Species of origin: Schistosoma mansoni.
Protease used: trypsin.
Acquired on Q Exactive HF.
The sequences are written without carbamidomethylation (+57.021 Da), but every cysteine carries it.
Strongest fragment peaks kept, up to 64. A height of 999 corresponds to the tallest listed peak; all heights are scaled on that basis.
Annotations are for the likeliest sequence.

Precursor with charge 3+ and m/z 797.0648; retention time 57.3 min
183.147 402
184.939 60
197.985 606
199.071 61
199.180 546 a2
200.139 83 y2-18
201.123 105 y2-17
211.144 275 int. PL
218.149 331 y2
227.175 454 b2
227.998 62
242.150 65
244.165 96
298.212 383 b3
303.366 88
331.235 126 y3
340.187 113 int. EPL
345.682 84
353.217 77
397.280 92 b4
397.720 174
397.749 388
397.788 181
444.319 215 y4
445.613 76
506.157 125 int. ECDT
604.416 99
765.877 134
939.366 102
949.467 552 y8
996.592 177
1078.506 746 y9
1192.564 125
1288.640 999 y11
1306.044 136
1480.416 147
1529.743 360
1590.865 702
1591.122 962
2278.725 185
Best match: IIAVSSQGESEPLECDTEIIAK (probable, 90%)
Modified residues: only the fixed ones
Matched intensity: 48%
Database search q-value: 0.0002
Precursor neutral mass: 2388.173 Da